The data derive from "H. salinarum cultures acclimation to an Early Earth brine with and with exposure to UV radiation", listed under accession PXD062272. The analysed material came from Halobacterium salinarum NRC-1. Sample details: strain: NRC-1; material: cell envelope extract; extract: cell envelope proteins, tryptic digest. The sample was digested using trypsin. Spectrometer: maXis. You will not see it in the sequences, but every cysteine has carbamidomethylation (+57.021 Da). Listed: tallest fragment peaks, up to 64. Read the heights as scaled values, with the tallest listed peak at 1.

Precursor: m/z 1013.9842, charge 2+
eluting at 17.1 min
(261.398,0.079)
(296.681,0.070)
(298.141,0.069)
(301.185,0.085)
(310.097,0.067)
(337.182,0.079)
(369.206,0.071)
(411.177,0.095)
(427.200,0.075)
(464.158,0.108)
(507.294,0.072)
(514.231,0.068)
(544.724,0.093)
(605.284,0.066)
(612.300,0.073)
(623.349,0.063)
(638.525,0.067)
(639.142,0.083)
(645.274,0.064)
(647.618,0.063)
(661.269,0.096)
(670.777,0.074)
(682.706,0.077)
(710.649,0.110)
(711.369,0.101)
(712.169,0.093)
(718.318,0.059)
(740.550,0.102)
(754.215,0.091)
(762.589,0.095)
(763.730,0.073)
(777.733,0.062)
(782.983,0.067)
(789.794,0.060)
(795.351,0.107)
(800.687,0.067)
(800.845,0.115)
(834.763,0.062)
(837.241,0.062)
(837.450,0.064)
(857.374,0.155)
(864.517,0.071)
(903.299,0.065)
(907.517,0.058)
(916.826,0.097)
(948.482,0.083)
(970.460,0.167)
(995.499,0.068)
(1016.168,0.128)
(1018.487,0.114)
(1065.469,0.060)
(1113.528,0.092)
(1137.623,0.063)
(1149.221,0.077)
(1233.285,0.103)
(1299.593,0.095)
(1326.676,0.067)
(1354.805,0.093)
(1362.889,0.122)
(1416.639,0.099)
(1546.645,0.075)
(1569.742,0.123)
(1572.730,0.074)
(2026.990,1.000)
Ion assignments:
* 427.200 = y3
* 857.374 = y7
* 970.460 = y8
* 1569.742 = y15
* 612.300 = b7-18
* 711.369 = b8-18
Best hit: AGDLTATVDAAALDVTDDHR
Assignment confidence: 60%
Could also be: another sequence or form (confidence 40%)
Observed mass: 2025.954 Da